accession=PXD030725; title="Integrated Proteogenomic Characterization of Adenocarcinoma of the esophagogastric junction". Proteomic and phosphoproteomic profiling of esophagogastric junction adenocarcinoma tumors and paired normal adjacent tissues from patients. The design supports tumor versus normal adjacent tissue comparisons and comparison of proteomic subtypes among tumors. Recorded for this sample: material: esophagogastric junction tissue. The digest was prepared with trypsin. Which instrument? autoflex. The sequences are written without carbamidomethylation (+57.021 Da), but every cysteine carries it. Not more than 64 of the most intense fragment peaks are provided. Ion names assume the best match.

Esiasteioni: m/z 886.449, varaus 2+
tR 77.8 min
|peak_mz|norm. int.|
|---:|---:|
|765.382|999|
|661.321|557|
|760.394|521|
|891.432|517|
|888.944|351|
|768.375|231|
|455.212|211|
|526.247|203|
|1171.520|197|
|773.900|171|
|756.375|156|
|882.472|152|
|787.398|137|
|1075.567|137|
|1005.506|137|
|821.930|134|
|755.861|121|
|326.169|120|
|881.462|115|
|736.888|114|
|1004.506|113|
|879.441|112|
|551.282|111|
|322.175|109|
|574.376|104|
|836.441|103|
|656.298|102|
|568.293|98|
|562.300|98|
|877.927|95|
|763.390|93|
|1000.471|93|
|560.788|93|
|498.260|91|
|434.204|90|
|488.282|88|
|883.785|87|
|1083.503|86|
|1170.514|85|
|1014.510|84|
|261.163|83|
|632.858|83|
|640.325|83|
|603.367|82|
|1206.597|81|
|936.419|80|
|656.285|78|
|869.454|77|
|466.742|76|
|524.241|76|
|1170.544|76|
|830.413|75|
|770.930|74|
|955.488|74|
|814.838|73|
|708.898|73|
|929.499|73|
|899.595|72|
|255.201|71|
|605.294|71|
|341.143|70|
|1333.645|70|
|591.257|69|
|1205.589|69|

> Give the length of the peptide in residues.
16 residues long.

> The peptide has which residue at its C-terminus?
Arginine, written R.

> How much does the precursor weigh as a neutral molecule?
Subtract 1.00728 from the m/z and multiply the result by 2: 1770.883 Da.

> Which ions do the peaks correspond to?
mz,ion
765.38,y14++
661.32,y6
760.39,y7
891.43,y8
768.38,b7
455.21,int. PVEE
526.25,int. PVEEA
756.38,y14-H2O++
1075.57,y10
1005.51,y9 M+1
821.93,y15++
326.17,int. PVE
881.46,b8
1004.51,y9
322.18,b3-H2O
568.29,b5
877.93,p-NH3++
434.20,y4
1333.65,y12

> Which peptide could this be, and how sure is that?
ELPVEEALMVNLGSDR, very strong, 99%

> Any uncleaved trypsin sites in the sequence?
No missed cleavages.

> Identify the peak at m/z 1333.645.
Identity of m/z 1333.645: y12 - the last 12 residues (EEALMVNLGSDR), charge 1+.

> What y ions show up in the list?
y4, y6, y7, y8, y9, y10, y12, y14 and y15.